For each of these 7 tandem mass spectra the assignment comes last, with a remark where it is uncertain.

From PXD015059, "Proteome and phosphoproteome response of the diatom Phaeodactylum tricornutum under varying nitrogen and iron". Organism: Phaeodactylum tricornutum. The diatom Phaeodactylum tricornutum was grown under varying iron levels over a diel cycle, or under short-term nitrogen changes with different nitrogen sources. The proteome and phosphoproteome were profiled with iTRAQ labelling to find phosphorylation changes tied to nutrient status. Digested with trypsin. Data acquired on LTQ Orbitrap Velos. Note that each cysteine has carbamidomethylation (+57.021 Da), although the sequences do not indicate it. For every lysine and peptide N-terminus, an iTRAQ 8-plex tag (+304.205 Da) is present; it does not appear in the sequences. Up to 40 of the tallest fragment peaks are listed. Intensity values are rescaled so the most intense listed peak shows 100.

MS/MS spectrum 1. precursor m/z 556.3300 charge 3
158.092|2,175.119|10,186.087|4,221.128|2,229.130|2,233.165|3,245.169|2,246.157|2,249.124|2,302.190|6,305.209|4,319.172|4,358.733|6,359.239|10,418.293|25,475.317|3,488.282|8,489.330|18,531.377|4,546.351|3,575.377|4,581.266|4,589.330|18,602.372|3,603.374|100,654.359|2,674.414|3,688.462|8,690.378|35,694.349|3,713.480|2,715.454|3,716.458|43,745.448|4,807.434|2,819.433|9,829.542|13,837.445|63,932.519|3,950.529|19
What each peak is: {"y(1) +R": 175.119, "y(3) +SG": 319.172, "y(5) +FD": 581.266, "y(6) +L": 694.349, "y(7) +L": 807.434, "b(2) +GL": 475.317, "b(3) +A": 546.351, "b(4) +Q": 674.414, "b(5) +A": 745.448, "y(1)-NH3": 158.092}
Proposed sequence: GLAQALLLFDSGR with an M+2 precursor (probable)
Observed mass: 1665.968 Da (M+2 peak)

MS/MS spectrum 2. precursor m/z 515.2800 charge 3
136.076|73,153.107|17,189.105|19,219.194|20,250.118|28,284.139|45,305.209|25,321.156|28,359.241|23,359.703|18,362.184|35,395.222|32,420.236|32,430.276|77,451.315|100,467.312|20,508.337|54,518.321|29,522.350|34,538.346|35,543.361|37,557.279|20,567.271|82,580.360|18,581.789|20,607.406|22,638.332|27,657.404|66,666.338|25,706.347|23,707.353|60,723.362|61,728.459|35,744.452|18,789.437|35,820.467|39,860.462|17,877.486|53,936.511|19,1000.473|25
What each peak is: {"y(3) +ALR": 359.241, "y(4) +A": 430.276, "y(5) +L": 543.361, "y(6) +N": 657.404, "y(7) +Y": 820.467, "y(8) +G": 877.486, "b(1) +D": 420.236, "b(2) +M[Oxidation]": 567.271, "b(3) +V": 666.338, "b(4) +G": 723.362, "b(6) +YN": 1000.473, "y(8)-NH3": 860.462, "Y immonium": 136.076, "whole tag": 305.209}
Proposed sequence: DM[Oxidation]VGYNLAALR with an M+1 precursor (confident)
Observed mass: 1542.818 Da (M+1 peak)

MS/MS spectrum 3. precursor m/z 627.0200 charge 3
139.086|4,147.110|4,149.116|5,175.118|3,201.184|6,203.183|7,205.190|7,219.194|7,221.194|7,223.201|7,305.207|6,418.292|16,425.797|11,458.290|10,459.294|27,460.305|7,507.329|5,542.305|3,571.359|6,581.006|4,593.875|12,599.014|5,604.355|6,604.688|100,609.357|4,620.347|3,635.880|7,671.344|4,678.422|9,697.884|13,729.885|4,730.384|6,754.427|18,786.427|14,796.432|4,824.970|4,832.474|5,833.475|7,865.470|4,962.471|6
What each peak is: {"y(1) +R": 175.118, "y(9)^2": 730.384, "b(1) +I": 418.292, "b(2)^2 +K": 425.797, "b(3)^2 +Y": 507.329, "b(4)^2 +Q": 571.359, "b(5)^2 +E": 635.880, "precursor-H2O^3": 620.347}
Proposed sequence: IKYQEIM[Oxidation]N[Deamidated]GR with an M+2 precursor (unlikely); else IKYQEIM[Oxidation]NGR with an M+3 precursor (unlikely)
The 1 Da shift has two readings: isotope or deamidation.
Observed mass: 1878.038 Da (M+2 peak)

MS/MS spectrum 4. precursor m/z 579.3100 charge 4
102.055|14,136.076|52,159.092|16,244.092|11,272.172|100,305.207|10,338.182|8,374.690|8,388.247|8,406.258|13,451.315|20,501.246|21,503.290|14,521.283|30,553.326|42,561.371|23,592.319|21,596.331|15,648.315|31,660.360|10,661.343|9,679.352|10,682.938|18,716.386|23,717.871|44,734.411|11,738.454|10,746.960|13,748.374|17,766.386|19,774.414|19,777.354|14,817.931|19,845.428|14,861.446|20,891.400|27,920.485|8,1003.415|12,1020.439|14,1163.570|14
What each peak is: {"y(2) +PR": 272.172, "y(5)^2 +WKD": 503.290, "y(6)^2 +W": 596.331, "y(7)^2 +Q": 660.360, "y(8)^2 +D": 717.871, "y(9)^2 +I": 774.414, "y(10)^2 +S": 817.931, "y(11)^2 +S": 861.446, "b(2) +SE": 521.283, "b(3) +A": 592.319, "b(4) +S": 679.352, "b(5) +S": 766.386, "b(4)-H2O": 661.343, "b(5)-H2O": 748.374, "int DQ": 244.092, "int WKD": 734.411, "int WWKD": 920.485, "E immonium": 102.055, "W immonium": 159.092}
Proposed sequence: SEASSIDQWWKDPR with an M+1 precursor (confident)
Observed mass: 2313.211 Da (M+1 peak)

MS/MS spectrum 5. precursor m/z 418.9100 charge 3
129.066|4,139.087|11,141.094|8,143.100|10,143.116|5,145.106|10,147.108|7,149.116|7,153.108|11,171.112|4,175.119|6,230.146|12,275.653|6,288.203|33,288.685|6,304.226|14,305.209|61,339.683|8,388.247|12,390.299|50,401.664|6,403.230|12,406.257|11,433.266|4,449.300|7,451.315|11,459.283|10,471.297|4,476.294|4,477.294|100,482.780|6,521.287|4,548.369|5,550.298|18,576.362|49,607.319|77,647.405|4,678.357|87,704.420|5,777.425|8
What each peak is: {"y(1) +R": 175.119, "y(2) +I": 288.203, "y(3) +D": 403.230, "y(4) +F": 550.298, "y(4)^2": 275.653, "y(5) +G": 607.319, "y(6) +A": 678.357, "y(6)^2": 339.683, "y(7) +V": 777.425, "b(1) +T": 406.257, "b(2) +A": 477.294, "b(3) +V": 576.362, "b(4) +A": 647.405, "b(5) +G": 704.420, "b(2)-H2O": 459.283, "a(2)": 449.300, "a(3)": 548.369, "int AG": 129.066, "int AV-CO": 143.116, "int AV": 171.112}
Proposed sequence: TAVAGFDIR with an M+1 precursor (confident)
Observed mass: 1253.708 Da (M+1 peak)

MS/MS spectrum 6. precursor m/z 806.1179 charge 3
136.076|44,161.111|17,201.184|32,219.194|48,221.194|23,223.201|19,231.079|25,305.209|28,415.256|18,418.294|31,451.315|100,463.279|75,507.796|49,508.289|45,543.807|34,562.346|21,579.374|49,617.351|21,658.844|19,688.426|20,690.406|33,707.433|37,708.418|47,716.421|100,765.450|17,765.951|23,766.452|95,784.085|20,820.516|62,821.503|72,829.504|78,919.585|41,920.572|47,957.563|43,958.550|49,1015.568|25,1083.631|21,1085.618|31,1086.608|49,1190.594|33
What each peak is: {"y(1) +K": 451.315, "y(2) +Q": 579.374, "y(3) +Q": 707.433, "y(4) +I": 820.516, "y(5) +V": 919.585, "b(2) +GT": 463.279, "b(4) +PG": 617.351, "b(5) +V": 716.421, "b(6) +L": 829.504, "b(7) +Q[Deamidated]": 958.550, "b(8) +G": 1015.568, "b(9) +A": 1086.608, "y(2)-NH3": 562.346, "y(3)-NH3": 690.406, "a(5)": 688.426, "Y immonium": 136.076, "whole tag": 305.209}
Proposed sequence: GTPGVLQ[Deamidated]GAM[Oxidation]TYVIQQK (probable)
Observed mass: 2415.332 Da

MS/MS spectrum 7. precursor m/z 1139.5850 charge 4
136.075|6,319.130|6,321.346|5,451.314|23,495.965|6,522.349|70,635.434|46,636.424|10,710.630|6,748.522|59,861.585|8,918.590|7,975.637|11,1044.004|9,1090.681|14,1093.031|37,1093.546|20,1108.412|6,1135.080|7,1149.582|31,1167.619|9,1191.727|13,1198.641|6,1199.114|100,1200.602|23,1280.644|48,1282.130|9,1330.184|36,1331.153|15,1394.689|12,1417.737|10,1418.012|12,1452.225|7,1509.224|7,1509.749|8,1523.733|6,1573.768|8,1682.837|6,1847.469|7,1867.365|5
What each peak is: {"y(1) +K": 451.314, "y(2) +A": 522.349, "y(3) +I": 635.434, "y(4) +L": 748.522, "y(7) +GGI": 975.637, "y(8) +D": 1090.681, "y(9) +T": 1191.727, "b(17)^2": 1093.031, "b(18)^2 +L": 1149.582, "b(19)^2 +V": 1199.114, "b(20)^2 +Y": 1280.644, "b(21)^2 +V": 1330.184, "b(22)^2 +E": 1394.689, "b(24)^2 +ND": 1509.224, "b(25)^2 +E": 1573.768, "b(13)-H2O": 1682.837, "Y immonium": 136.075}
Proposed sequence: FTGDLSLDSVDM[Oxidation]VRDNVLVYVENDESETDGGILIAK with an M+2 precursor (probable); else FTGDLSLDSVDM[Oxidation]VRDNVLVYVEN[Deamidated]DESETDGGILIAK with an M+1 precursor (unlikely)
The 1 Da shift has two readings: isotope or deamidation.
Observed mass: 4554.311 Da (M+2 peak)